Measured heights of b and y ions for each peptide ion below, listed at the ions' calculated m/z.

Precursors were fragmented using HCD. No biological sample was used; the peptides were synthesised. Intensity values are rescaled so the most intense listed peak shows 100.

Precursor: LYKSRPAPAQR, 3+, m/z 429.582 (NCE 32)
mz 639.357 abund 15 <y6>
mz 587.328 abund 80 <y10 2+>
mz 505.796 abund 100 <y9 2+>
mz 471.267 abund 5 <y4>
mz 441.749 abund 27 <y8 2+>
mz 398.233 abund 2 <y7 2+>
mz 277.155 abund 1 <b2>
mz 236.137 abund 1 <y4 2+>
mz 175.119 abund 7 <y1>

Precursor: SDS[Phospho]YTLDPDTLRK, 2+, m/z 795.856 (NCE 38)
mz 1221.647 abund 4 <y10>
mz 1058.584 abund 16 <y9>
mz 957.536 abund 11 <y8>
mz 844.452 abund 14 <y7>
mz 729.425 abund 100 <y6>
mz 632.373 abund 2 <y5>
mz 517.346 abund 21 <y4>
mz 416.298 abund 2 <y3>
mz 370.065 abund 4 <b3>
mz 365.216 abund 3 <y6 2+>
mz 303.214 abund 2 <y2>
mz 203.066 abund 1 <b2>

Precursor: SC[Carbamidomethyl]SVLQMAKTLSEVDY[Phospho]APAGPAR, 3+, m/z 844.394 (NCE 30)
mz 1526.689 abund 8 <y14>
mz 1312.557 abund 20 <y12>
mz 1142.556 abund 18 <y21 2+>
mz 1106.533 abund 14 <b10>
mz 1099.040 abund 4 <y20 2+>
mz 1096.482 abund 34 <y10>
mz 1049.506 abund 17 <y19 2+>
mz 997.414 abund 78 <y9>
mz 928.934 abund 10 <y17 2+>
mz 882.387 abund 34 <y8>
mz 877.391 abund 7 <b8>
mz 863.414 abund 11 <y16 2+>
mz 827.895 abund 7 <y15 2+>
mz 825.397 abund 5 <b15 2+>
mz 675.313 abund 7 <b6>
mz 639.357 abund 32 <y7>
mz 568.320 abund 100 <y6>
mz 553.770 abund 6 <b10 2+>
mz 548.745 abund 10 <y10 2+>
mz 547.254 abund 6 <b5>
mz 471.267 abund 5 <y5>
mz 434.170 abund 11 <b4>
mz 400.230 abund 18 <y4>
mz 343.209 abund 8 <y3>
mz 335.102 abund 15 <b3>
mz 284.664 abund 12 <y6 2+>
mz 248.070 abund 26 <b2>
mz 175.119 abund 9 <y1>

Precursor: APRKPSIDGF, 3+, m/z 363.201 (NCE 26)
mz 750.462 abund 5 <b7>
mz 637.378 abund 2 <b6>
mz 508.780 abund 6 <y9 2+>
mz 461.759 abund 100 <b9 2+>
mz 433.248 abund 21 <b8 2+>
mz 375.735 abund 26 <b7 2+>
mz 325.198 abund 3 <b3>
mz 319.193 abund 2 <b6 2+>
mz 223.108 abund 10 <y2>
mz 169.097 abund 2 <b2>
mz 166.086 abund 47 <y1>

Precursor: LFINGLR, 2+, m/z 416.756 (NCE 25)
mz 719.420 abund 27 <y6>
mz 572.352 abund 100 <y5>
mz 459.267 abund 32 <y4>
mz 374.244 abund 1 <b3>
mz 360.214 abund 3 <y6 2+>
mz 345.224 abund 6 <y3>
mz 286.679 abund 2 <y5 2+>
mz 261.160 abund 28 <b2>
mz 175.119 abund 2 <y1>

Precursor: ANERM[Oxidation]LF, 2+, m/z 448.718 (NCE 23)
mz 825.392 abund 15 <y6>
mz 731.350 abund 100 <b6>
mz 711.349 abund 61 <y5>
mz 618.266 abund 37 <b5>
mz 582.307 abund 19 <y4>
mz 471.231 abund 6 <b4>
mz 413.200 abund 19 <y6 2+>
mz 366.179 abund 24 <b6 2+>
mz 315.130 abund 7 <b3>
mz 309.637 abund 18 <b5 2+>
mz 279.170 abund 15 <y2>
mz 186.087 abund 32 <b2>
mz 166.086 abund 94 <y1>

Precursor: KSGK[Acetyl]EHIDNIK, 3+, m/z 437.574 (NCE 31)
mz 1051.517 abund 5 <b9>
mz 868.452 abund 17 <y7>
mz 822.447 abund 1 <b7>
mz 739.410 abund 21 <y6>
mz 709.363 abund 11 <b6>
mz 602.351 abund 26 <y5>
mz 591.809 abund 100 <y10 2+>
mz 582.804 abund 13 <b10 2+>
mz 572.304 abund 2 <b5>
mz 548.293 abund 31 <y9 2+>
mz 526.262 abund 22 <b9 2+>
mz 519.783 abund 14 <y8 2+>
mz 489.267 abund 22 <y4>
mz 469.241 abund 14 <b8 2+>
mz 443.261 abund 2 <b4>
mz 434.730 abund 1 <y7 2+>
mz 411.727 abund 2 <b7 2+>
mz 374.240 abund 12 <y3>
mz 370.208 abund 7 <y6 2+>
mz 355.185 abund 7 <b6 2+>
mz 273.156 abund 1 <b3>
mz 260.197 abund 9 <y2>
mz 147.113 abund 42 <y1>

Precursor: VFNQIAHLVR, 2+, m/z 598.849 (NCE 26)
mz 1022.578 abund 15 <b9>
mz 950.553 abund 69 <y8>
mz 923.510 abund 9 <b8>
mz 836.510 abund 25 <y7>
mz 810.426 abund 10 <b7>
mz 708.452 abund 51 <y6>
mz 673.367 abund 4 <b6>
mz 602.330 abund 14 <b5>
mz 595.367 abund 100 <y5>
mz 549.314 abund 62 <y9 2+>
mz 524.330 abund 42 <y4>
mz 489.246 abund 25 <b4>
mz 475.780 abund 99 <y8 2+>
mz 387.271 abund 13 <y3>
mz 361.187 abund 9 <b3>
mz 274.187 abund 15 <y2>
mz 247.144 abund 30 <b2>
mz 175.119 abund 21 <y1>

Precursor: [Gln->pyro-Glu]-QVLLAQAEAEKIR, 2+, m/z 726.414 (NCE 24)
mz 1277.710 abund 8 <b12>
mz 1128.637 abund 8 <y10>
mz 1015.553 abund 76 <y9>
mz 944.516 abund 77 <y8>
mz 816.457 abund 81 <y7>
mz 745.420 abund 45 <y6>
mz 707.409 abund 22 <b7>
mz 636.372 abund 11 <b6>
mz 621.364 abund 37 <y11 2+>
mz 616.378 abund 28 <y5>
mz 564.822 abund 54 <y10 2+>
mz 545.341 abund 9 <y4>
mz 508.313 abund 71 <b5>
mz 472.762 abund 19 <y8 2+>
mz 437.276 abund 100 <b4>
mz 416.298 abund 21 <y3>
mz 324.192 abund 47 <b3>
mz 288.203 abund 19 <y2>
mz 175.119 abund 24 <y1>